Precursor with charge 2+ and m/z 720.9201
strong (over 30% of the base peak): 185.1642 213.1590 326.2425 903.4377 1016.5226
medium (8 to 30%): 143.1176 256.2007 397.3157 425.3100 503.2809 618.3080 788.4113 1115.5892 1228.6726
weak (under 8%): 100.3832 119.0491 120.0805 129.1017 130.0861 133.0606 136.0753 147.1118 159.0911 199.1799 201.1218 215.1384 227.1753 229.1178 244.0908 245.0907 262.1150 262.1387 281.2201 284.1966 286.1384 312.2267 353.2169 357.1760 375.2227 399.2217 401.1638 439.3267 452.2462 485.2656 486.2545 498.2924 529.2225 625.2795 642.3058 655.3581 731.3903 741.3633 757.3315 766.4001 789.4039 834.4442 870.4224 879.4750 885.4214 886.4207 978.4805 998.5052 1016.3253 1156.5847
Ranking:
1. VLLVIDGLDQLDK | high, 99%
Mods: none | Monoisotopic mass: 1439.8235 Da | Cleavages seen: 11 of 12 | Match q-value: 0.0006 | Observed mass: 1439.826 Da | Residues the ladder does not order: V1-L2
Peaks accounted for: [(129.1017, "y1-H2O"), (130.0861, "y1-NH3"), (147.1118, "y1"), (185.1642, "a2"), (199.1799, "internal LL-CO"), (201.1218, "internal ID-CO"), (213.1590, "b2"), (227.1753, "internal LL"), (229.1178, "internal ID"), (244.0908, "internal DQ"), (262.1387, "y2"), (286.1384, "internal IDG"), (326.2425, "b3"), (357.1760, "internal LDQ"), (375.2227, "y3"), (397.3157, "a4"), (399.2217, "internal IDGL"), (401.1638, "internal DGLD"), (425.3100, "b4"), (439.3267, "internal LLVI"), (485.2656, "y4-H2O"), (486.2545, "y4-NH3"), (503.2809, "y4"), (618.3080, "y5"), (731.3903, "y6"), (788.4113, "y7"), (885.4214, "y8-H2O"), (903.4377, "y8"), (998.5052, "y9-H2O"), (1016.5226, "y9"), (1115.5892, "y10"), (1228.6726, "y11")]

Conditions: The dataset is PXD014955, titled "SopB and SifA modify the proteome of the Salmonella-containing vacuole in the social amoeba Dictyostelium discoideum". Organisms in this study: Dictyostelium discoideum and Salmonella enterica subsp. enterica serovar Typhimurium str. 14028S. The sample: fraction: gel slice 2. The peptides result from digestion with trypsin. For these measurements the instrument was Q Exactive and fragmentation was done by HCD.